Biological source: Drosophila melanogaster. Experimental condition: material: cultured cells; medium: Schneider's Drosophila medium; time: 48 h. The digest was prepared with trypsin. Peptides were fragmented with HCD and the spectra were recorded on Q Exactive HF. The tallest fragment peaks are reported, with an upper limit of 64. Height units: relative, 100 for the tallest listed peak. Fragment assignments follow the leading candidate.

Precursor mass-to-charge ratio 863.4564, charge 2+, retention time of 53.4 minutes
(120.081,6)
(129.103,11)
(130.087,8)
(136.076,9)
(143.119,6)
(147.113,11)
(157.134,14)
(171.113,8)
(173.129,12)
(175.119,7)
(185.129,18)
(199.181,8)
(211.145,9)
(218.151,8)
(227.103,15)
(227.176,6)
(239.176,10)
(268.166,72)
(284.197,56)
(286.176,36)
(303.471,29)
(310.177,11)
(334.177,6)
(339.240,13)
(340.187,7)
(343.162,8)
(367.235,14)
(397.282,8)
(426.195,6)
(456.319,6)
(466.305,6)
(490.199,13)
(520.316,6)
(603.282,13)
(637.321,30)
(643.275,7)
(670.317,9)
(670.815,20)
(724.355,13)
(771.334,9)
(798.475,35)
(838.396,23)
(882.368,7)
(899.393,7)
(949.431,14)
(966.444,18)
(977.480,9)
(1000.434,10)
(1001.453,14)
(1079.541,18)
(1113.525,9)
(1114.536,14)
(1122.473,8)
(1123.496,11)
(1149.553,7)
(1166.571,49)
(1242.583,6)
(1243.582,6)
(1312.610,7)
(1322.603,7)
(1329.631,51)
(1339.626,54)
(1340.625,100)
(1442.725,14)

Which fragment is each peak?
y(1)-H2O at 129.10 | y(1)-NH3 at 130.09 | Y immonium at 136.08 | a(2) at 143.12 | y(1) at 147.11 | b(2) at 171.11 | b(3) at 284.20 | y(2) at 310.18 | b(4) at 397.28 | y(5) at 637.32 | y(6) at 724.36 | y(7) at 838.40 | y(8)-NH3 at 949.43 | y(9) at 1079.54 | y(10)-NH3 at 1149.55 | y(10) at 1166.57 | y(11)-NH3 at 1312.61 | y(11) at 1329.63 | y(12) at 1442.73

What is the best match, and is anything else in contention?
1) GLIIYSLQNSPTEYK [99%]

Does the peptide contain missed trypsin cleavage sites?
None were missed.

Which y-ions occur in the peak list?
y1, y2, y5, y6, y7, y9, y10, y11 and y12.